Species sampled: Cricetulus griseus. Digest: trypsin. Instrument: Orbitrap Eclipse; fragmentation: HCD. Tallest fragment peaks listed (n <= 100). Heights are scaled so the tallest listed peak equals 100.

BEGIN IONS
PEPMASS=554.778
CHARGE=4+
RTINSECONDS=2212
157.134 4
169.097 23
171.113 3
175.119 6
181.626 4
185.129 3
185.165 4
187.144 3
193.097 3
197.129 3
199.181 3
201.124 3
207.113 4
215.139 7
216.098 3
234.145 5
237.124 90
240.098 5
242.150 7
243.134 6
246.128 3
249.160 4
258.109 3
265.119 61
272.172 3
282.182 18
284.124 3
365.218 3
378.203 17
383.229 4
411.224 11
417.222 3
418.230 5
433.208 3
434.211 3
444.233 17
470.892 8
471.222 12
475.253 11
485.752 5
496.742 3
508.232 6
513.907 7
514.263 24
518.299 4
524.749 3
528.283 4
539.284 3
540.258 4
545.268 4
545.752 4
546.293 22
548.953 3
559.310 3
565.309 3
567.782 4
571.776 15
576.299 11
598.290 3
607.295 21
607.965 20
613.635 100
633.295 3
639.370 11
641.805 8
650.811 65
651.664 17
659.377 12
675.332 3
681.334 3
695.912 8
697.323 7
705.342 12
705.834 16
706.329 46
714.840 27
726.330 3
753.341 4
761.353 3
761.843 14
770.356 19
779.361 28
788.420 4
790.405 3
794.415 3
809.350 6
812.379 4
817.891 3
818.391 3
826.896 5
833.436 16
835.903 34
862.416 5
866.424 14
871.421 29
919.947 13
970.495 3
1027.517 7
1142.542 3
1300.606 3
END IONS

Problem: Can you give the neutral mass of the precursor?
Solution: Using (m/z − 1.00728) × 4, the mass is 2215.083 Da.

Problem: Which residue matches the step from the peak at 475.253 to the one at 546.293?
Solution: The interval measures 71.040 and matches alanine (A), residue mass 71.037.

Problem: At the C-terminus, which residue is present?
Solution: Lysine (K).

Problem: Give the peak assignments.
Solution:
mz,ion
234.145,y2 +SK
418.230,y4 +PS
576.299,y6 +TG
705.342,y7 +E
833.436,y8 +K
417.222,y8++
970.495,y9 +H
485.752,y9++
1027.517,y10 +G
514.263,y10++
1142.542,y11 +D
571.776,y11++
607.295,y12++ +A
1300.606,y13 +S
650.811,y13++
434.211,y13+++
714.840,y14++ +Q
779.361,y15++ +E
835.903,y16++ +L
919.947,y18++ +PA
613.635,y18+++
265.119,b2 +TY
378.203,b3 +I
475.253,b4 +P
546.293,b5 +A
659.377,b6 +L
788.420,b7 +E
871.421,b16++
598.290,y12-H2O++
641.805,y13-H2O++
705.834,y14-H2O++
706.329,y14-NH3++
770.356,y15-H2O++
826.896,y16-H2O++
528.283,b5-H2O
862.416,b16-H2O++
237.124,a2
518.299,a5
157.134,int AL-CO
169.097,int PA
185.129,int AL
215.139,int LE-CO
216.098,int QS
240.098,int EQ-H2O
243.134,int LE
258.109,int EQ
282.182,int IPA
411.224,int PALE
539.284,int PALEQ

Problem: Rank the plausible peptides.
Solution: TYIPALEQSADGHKETGPSSK
Confidence: 99%

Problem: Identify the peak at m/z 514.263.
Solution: Ion y10++ is the peak at m/z 514.263: the last 10 residues (GHKETGPSSK), charge 2+.

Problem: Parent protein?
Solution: RNA-binding protein 10 (I79_004977, G3H3Y6), residues 685 to 705; it is shared, with other genes numbering 2.

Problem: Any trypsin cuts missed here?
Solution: 1 in total, after K14.